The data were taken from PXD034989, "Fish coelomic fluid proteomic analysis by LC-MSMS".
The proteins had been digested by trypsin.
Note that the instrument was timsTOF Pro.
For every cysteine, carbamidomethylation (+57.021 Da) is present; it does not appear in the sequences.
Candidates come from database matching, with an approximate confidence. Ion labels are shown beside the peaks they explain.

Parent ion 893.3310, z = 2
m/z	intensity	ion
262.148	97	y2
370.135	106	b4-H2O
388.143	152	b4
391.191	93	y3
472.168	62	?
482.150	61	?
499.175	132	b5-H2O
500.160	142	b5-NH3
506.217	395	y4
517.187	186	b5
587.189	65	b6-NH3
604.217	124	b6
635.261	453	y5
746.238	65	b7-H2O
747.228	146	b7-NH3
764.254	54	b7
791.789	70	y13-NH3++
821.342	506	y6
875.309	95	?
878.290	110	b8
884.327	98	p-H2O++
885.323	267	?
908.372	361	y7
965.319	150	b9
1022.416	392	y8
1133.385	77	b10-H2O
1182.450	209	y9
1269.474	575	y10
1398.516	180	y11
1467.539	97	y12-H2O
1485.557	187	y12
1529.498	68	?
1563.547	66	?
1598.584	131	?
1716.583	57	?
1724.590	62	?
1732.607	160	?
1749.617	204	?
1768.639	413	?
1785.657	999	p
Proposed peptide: ADNSESCNSWEDESR [99%]
Monoisotopic mass: 1784.6544 Da
Precursor mass error: -3.9 ppm
Intensity explained: 79%
Bonds covered: 11 of 14
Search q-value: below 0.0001
Residues the ladder does not order: A1-N3, S14-R15